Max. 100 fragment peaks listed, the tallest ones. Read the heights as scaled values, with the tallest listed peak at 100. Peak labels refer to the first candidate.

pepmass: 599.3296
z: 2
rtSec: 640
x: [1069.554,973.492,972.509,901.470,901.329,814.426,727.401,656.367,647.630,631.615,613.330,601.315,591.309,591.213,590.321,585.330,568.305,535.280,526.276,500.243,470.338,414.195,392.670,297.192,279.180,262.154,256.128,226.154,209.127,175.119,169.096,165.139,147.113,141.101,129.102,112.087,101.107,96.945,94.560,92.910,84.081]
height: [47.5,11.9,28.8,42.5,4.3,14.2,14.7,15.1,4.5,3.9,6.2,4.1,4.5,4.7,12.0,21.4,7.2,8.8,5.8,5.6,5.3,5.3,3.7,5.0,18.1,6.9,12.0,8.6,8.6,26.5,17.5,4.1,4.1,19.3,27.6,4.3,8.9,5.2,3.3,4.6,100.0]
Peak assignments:
175.119,y1
585.330,y5
656.367,y6
727.401,y7
814.426,y8
901.470,y9
972.509,y10
1069.554,y11
535.280,y11²⁺
226.154,b2
297.192,b3
613.330,b7
568.305,y5-NH3
526.276,y11-H2O²⁺
209.127,b2-NH3
279.180,b3-H2O
101.107,a1
590.321,p-H2O²⁺
141.101,int PA-CO
169.096,int PA
256.128,int PAS
414.195,int PASSA
84.081,imm K-NH3
112.087,imm R-NH3
Peptide call: KPASSAAPLAER 99%
Molecular formula: C51H88N16O17; Precursor error: -5.6 ppm; Intensity explained: 81%; Cleavages seen: 8 of 11; Protein match: Replication-associated recombination protein A (NITMOv2_4058, A0A0K2GIL3); Taxon: Nitrospira moscoviensis; Precursor neutral mass: 1196.645 Da; Stretches of unproven order: P8-E11

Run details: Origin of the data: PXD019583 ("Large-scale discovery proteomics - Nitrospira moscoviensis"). The sample derives from Nitrospira moscoviensis. Experimental condition: run type: fraction series; strain: M-1; genome: NZ_CP011801.1; material: cells; medium: NOB mineral salts medium with nitrite; setting: membrane bioreactor, steady state; extract: soluble protein fraction, high pH reversed-phase fractionated; fraction: high pH fraction 2. Cleaved with trypsin. MS instrument: Q Exactive.